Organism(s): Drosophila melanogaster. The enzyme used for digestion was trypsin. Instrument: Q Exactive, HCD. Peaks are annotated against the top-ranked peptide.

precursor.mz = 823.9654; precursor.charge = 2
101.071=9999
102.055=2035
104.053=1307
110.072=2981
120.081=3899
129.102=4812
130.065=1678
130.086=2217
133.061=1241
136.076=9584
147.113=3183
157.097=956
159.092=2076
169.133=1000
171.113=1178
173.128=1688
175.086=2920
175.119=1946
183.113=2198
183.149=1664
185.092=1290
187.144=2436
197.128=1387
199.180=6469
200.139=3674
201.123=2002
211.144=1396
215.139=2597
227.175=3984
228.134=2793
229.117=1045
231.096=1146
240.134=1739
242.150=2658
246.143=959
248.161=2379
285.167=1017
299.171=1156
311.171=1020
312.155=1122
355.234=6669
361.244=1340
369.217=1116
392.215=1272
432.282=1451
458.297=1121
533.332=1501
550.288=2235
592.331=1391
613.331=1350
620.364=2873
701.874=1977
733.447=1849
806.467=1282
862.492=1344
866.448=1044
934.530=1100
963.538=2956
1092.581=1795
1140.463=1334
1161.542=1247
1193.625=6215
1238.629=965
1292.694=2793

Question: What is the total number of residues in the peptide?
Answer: 15 residues.

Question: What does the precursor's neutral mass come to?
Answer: Result 1645.916 Da; calc: (m/z − 1.00728) × 2.

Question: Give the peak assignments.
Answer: 147.113 is y1+, 248.161 is y2+, 361.244 is y3+, 432.282 is y4+, 533.332 is y5+, 620.364 is y6+, 733.447 is y7+, 862.492 is y8+, 963.538 is y9+, 1092.581 is y10+, 1193.625 is y11+, 1292.694 is y12+, 227.175 is b2+, 355.234 is b3+, 129.102 is y1-H2O+, 130.086 is y1-NH3+, 701.874 is y13-H2O++, 199.180 is a2+, 101.071 is imm Q, 102.055 is imm E

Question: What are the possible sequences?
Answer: LLQVTETELSTALTK [99%]

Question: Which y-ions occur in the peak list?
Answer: y1, y2, y3, y4, y5, y6, y7, y8, y9, y10, y11 and y12.

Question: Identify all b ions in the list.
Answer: b2 and b3.